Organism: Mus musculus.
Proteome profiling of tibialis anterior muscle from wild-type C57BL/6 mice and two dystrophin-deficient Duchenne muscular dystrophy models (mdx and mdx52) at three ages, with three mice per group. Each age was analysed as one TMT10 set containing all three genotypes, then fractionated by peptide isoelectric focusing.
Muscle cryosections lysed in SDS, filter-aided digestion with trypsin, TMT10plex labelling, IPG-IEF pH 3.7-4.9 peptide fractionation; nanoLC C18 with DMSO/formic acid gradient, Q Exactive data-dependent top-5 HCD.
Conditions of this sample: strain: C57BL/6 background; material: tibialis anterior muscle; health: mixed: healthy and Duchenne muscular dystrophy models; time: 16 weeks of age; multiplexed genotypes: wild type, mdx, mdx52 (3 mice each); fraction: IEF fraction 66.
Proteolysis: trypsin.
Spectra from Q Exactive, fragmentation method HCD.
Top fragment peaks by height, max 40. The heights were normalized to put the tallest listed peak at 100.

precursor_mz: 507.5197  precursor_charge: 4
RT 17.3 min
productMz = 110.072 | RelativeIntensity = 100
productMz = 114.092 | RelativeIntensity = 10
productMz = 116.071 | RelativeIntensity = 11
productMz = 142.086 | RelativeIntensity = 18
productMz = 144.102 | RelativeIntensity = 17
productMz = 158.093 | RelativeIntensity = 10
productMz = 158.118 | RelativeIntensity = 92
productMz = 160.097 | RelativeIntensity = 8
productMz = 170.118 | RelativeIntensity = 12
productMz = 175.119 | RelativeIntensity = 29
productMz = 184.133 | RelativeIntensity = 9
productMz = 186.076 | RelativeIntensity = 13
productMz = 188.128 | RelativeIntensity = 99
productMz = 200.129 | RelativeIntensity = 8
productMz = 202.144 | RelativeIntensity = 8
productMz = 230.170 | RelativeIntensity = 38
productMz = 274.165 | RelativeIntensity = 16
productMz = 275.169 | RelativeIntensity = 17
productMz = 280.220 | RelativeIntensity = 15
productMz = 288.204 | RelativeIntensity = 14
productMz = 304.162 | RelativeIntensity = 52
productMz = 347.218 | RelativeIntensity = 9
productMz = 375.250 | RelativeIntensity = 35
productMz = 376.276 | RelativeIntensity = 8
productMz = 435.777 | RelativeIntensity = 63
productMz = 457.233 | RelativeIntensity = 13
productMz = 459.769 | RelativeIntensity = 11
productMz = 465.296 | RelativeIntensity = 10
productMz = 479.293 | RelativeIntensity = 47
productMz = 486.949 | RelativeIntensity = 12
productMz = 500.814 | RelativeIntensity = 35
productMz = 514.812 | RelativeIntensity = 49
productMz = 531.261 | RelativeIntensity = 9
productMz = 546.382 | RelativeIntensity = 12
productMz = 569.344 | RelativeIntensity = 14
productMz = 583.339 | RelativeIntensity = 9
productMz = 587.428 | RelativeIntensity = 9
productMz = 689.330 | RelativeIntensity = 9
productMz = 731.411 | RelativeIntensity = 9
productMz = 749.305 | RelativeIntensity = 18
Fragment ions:
y1: 175.119
y2: 304.162
y6: 749.305
b1: 587.428
b4²⁺: 435.777
b5²⁺: 479.293
b6²⁺: 514.812
b7²⁺: 583.339
y1-NH3: 158.093
imm(H): 110.072
tag ion: 230.170
Best match: [TMT6plex]-K[TMT6plex]PADSAHITNDDER
P(correct): 0.99
Close rivals: none in contention
Calculated monoisotopic mass: 2026.0485 Da
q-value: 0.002
Protein: Structural maintenance of chromosomes flexible hinge domain-containing protein 1 (Smchd1, Q6P5D8)
Position in protein: 291-304
Taxon: Mus musculus
Measured neutral mass: 2026.050 Da